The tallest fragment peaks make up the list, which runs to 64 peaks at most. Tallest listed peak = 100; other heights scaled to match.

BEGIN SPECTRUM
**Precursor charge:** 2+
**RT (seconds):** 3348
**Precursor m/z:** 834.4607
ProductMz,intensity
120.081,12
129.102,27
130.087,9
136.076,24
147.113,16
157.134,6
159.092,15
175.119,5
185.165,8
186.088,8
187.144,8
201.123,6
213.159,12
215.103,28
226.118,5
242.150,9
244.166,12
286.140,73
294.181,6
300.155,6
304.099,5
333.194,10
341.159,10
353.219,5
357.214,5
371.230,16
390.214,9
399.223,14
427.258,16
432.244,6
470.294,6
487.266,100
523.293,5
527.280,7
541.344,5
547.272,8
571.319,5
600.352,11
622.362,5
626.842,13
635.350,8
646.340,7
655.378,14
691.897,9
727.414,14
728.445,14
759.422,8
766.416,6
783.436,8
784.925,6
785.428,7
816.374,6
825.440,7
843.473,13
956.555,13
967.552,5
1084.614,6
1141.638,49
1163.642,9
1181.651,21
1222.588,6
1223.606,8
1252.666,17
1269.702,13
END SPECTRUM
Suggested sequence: VDALQGQIDKLPGWK, confident, 99%
Molecular formula: C76H122N20O22
Theoretical neutral mass: 1666.9043 Da
Precursor error: +1.6 ppm
Intensity explained: 73%
Bond coverage: 14 of 14
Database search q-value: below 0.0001
Residues whose order the peaks leave open: none
Fragment annotation: 487.266 is y4, 286.140 is b3, 1141.638 is y10, 215.103 is b2, 129.102 is y1-18, 1181.651 is b11, 1252.666 is y11-17, 371.230 is a4, 147.113 is y1, 159.092 is immonium W, 728.445 is y6, 399.223 is b4, 727.414 is y13^2+, 1269.702 is y11, 843.473 is y7, 626.842 is y11-17^2+, 956.555 is y8, 600.352 is y5, 333.194 is y2, 341.159 is int. PGW, 691.897 is y12^2+, 130.087 is y1-17, 1163.642 is b11-18, 242.150 is int. LQ, 390.214 is y3, 635.350 is y11^2+, 186.088 is int. QG, 527.280 is b5, 825.440 is b8, 785.428 is y14^2+ 13C, 1084.614 is y9, 300.155 is int. DAL, 470.294 is int. IDKL, 784.925 is y14^2+, 357.214 is int. IDK, 571.319 is y10^2+

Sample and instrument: Sample organism: Maribacter sp. MAR_2009_72. Experimental condition: strain: MAR_2009_72 (DSM 29384); material: cells; medium: HaHa_100V with 0.3 g/L casamino acids; treatment: galactose; dose: 2 g/L; time: harvest at OD600 0.25. The peptides result from digestion with trypsin. Which instrument and fragmentation? Q Exactive HF and HCD.